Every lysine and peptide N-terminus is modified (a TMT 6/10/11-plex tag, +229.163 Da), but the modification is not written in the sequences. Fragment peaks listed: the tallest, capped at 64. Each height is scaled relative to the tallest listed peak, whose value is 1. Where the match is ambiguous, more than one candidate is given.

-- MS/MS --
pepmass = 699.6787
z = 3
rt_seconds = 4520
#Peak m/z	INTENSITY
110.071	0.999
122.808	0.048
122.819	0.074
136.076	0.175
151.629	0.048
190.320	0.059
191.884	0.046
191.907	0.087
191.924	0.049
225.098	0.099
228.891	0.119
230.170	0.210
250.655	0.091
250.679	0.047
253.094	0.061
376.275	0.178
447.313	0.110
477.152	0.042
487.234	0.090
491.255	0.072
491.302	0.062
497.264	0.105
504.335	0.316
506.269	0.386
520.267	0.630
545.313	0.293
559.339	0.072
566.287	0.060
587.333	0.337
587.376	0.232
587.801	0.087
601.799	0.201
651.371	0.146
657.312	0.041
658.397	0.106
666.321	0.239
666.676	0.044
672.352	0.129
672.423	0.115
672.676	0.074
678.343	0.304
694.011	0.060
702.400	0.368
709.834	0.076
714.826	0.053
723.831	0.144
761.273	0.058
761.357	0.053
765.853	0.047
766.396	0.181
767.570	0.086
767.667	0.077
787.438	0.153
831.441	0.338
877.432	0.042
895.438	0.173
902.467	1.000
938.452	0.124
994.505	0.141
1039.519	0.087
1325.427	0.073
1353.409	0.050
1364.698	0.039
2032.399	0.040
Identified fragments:
- y1, 376.275
- y2, 447.313
- y3, 504.335
- y4, 651.371
- y5, 766.396
- y6, 895.438
- b3, 545.313
- b4, 658.397
- b5, 787.438
- b6, 902.467
- b7, 1039.519
- b7(2+), 520.267
- b8(2+), 601.799
- b9(2+), 666.321
- b10(2+), 723.831
- y4-CH4SO, 587.376
- y5-CH4SO, 702.400
- y6-CH4SO, 831.441
- y6-H2O, 877.432
- y7-CH4SO, 994.505
- b9-H2O(2+), 657.312
- b10-H2O(2+), 714.826
- p-CH4SO(3+), 678.343
- p-NH3(3+), 694.011
- internal DH-CO, 225.098
- internal DH, 253.094
- imm(H), 110.071
- imm(Y), 136.076
- cleaved tag, 230.170
Best match: SIDLEDHYEN(+0.98)M(+15.99)GAK (firm)
PTMs: deamidation on N10 and oxidation on M11
Molecular formula: C84[13C]8H143N19[15N]2O32S
Monoisotopic mass: 2096.0138 Da
Precursor mass error: +0.2 ppm
Bond coverage: 11 of 13
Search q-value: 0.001

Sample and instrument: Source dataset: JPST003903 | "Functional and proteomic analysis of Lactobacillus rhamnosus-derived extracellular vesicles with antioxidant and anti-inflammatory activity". The sample was sourced from Lacticaseibacillus rhamnosus. Sample conditions: strain: BS-Pro-8 (KCTC 15876BP); material: bacterial vesicles (extracellular vesicles and cell-derived vesicles, pooled); method: TMT 6-plex, nano-LC C18, Orbitrap Exploris 480; tmt channels: extracellular vesicles and cell-derived vesicles. The digest was prepared with trypsin. Precursor fragmentation: HCD.